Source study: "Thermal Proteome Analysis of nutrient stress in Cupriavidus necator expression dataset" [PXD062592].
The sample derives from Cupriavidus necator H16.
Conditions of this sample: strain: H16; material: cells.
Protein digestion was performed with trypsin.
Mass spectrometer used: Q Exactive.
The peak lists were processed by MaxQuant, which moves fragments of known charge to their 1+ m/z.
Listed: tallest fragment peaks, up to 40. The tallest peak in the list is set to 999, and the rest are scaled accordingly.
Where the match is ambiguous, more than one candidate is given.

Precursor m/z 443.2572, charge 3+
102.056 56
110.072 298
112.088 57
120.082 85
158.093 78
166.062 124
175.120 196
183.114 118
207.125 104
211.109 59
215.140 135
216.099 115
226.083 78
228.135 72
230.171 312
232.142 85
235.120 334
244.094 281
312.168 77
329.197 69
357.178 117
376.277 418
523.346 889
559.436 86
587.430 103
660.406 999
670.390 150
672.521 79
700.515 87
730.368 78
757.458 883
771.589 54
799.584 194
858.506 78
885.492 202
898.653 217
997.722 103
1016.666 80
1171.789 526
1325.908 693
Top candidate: INELTPHFK(tmt) 99%
Formula: C59[13C]4H99N14[15N]O16
Monoisotopic mass: 1326.7499 Da
Precursor error: -0.1 ppm
Bond coverage: 7 of 8
Protein: Small ribosomal subunit protein uS15 (rpsO, Q0KCT5)
Organism: Cupriavidus necator
Precursor neutral mass: 1326.750 Da
Peak identities:
y1 376.277
y2 523.346
y3 660.406
y4 757.458
y5 858.506
b2 228.135
b3 357.178
b2-NH3 211.109
internal PH-CO 207.125
internal LT 215.140
internal NE-CO 216.099
internal NE-H2O 226.083
internal PH 235.120
internal NE 244.094
Imm-E 102.056
Imm-H 110.072
Imm-F 120.082
tag ion 230.171